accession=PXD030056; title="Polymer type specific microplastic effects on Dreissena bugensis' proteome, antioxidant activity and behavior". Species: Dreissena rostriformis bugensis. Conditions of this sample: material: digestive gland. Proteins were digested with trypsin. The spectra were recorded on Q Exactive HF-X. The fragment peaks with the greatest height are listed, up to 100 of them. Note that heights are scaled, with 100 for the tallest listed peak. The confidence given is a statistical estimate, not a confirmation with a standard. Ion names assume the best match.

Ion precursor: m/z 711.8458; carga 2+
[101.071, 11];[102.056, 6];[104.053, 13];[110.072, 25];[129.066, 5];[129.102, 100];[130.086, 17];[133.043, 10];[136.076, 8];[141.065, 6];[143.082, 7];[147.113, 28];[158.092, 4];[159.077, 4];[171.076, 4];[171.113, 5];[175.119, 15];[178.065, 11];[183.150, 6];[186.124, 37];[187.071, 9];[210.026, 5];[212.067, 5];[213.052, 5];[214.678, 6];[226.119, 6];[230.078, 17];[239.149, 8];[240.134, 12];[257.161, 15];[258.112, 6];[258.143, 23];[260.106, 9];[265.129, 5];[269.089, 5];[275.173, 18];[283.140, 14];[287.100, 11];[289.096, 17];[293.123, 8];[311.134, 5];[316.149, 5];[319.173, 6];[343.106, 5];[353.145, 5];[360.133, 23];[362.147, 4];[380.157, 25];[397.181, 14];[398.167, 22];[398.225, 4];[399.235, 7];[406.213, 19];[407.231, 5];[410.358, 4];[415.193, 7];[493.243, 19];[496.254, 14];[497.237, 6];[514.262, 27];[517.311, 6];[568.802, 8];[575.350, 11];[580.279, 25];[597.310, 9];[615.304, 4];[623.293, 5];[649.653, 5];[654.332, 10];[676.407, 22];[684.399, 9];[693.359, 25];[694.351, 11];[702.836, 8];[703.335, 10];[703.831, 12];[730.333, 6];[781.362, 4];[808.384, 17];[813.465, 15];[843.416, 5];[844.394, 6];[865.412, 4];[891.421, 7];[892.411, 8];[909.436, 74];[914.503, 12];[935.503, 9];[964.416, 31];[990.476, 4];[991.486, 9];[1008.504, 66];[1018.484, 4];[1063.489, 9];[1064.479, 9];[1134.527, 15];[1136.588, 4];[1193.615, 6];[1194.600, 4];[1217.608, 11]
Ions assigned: 101.07 immonium Q | 104.05 immonium M | 129.10 y1-H2O | 130.09 y1-NH3 | 141.07 internal AS-H2O | 147.11 y1 | 159.08 internal AS | 186.12 internal GK | 212.07 b2-H2O | 213.05 b2-NH3 | 230.08 b2 | 257.16 y2-H2O | 258.14 y2-NH3 | 269.09 b3-H2O | 275.17 y2 | 287.10 b3 | 316.15 internal VTD | 397.18 b4-H2O | 398.17 b4-NH3 | 399.24 internal NGKV | 415.19 b4 | 496.25 b5-H2O | 497.24 b5-NH3 | 514.26 b5 | 568.80 y10 2+ | 580.28 y5 | 597.31 y11 2+ | 615.30 b6 | 654.33 y12 2+ | 693.36 y6 | 702.84 precursor-H2O 2+ | 703.34 precursor-NH3 2+ | 703.83 precursor-NH3 2+ isotope | 730.33 b7 | 808.38 y7 | 843.42 b8 | 891.42 y8-H2O | 892.41 y8-NH3 | 909.44 y8 | 990.48 y9-H2O | 991.49 y9-NH3 | 1008.50 y9 | 1136.59 y10 | 1193.62 y11
Proposed peptide: DNGKVTDLASM[Oxidation]QK - high
Modifications: oxidation on M11 | Formula: C57H99N17O23S | Theoretical neutral mass: 1421.6820 Da | Mass error: -3.5 ppm | Explained intensity: 58% | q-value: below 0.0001 | Protein: Phospholipase B-like (DPMN_083818, A0A9D4BIT9) | Protein positions: 413-425 | Observed mass: 1421.677 Da